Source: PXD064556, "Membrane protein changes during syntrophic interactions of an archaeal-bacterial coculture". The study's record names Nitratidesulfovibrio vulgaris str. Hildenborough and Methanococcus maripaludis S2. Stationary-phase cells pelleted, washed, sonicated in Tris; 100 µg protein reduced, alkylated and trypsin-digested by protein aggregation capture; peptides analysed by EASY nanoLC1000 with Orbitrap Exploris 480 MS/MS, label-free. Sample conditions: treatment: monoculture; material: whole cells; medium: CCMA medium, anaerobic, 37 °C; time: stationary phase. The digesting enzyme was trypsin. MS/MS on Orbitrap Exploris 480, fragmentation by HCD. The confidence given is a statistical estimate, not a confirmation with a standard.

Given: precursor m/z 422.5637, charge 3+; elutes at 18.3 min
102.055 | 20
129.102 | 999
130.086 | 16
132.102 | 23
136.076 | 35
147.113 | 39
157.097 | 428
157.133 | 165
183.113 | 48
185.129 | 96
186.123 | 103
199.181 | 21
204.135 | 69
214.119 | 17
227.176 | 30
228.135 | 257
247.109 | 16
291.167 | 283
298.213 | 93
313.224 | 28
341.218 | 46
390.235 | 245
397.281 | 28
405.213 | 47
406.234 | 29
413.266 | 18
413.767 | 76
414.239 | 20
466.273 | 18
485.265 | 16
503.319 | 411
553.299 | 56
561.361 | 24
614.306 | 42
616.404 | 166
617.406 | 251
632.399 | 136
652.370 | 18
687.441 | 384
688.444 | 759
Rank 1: KGDIAEVSGYVK
Confidence in the match: 0.90
Could also be: nothing close
Modifications: none | Molecular formula: C56H92N14O19 | Theoretical neutral mass: 1264.6663 Da | Matched intensity: 25% | Bond coverage: 7 of 11 | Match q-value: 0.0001 | Measured neutral mass: 1264.669 Da | Order not shown by the fragments: K1-G2, D3-I4, G9-V11
Fragment ions:
102.055 | 20 (E immonium)
129.102 | 999 (y1-H2O)
130.086 | 16 (y1-NH3)
132.102 | 23 (?)
136.076 | 35 (Y immonium)
147.113 | 39 (y1)
157.097 | 428 (?)
157.133 | 165 (?)
183.113 | 48 (?)
185.129 | 96 (?)
186.123 | 103 (b2)
199.181 | 21 (?)
204.135 | 69 (?)
214.119 | 17 (?)
227.176 | 30 (?)
228.135 | 257 (?)
247.109 | 16 (?)
291.167 | 283 (?)
298.213 | 93 (?)
313.224 | 28 (?)
341.218 | 46 (?)
390.235 | 245 (?)
397.281 | 28 (?)
405.213 | 47 (?)
406.234 | 29 (?)
413.266 | 18 (?)
413.767 | 76 (?)
414.239 | 20 (b4)
466.273 | 18 (y4)
485.265 | 16 (b5)
503.319 | 411 (?)
553.299 | 56 (y5)
561.361 | 24 (?)
614.306 | 42 (b6)
616.404 | 166 (?)
617.406 | 251 (?)
632.399 | 136 (?)
652.370 | 18 (y6)
687.441 | 384 (?)
688.444 | 759 (?)
Further peaks fit a co-eluting peptide: GVAIIVSGK/2 at m/z 422.27, with b2 at 157.10, y2 at 204.14, b3 at 228.14, y3 at 291.17, b4 at 341.22, y4 at 390.24, y5 at 503.32, y6 at 616.40, y7 at 687.44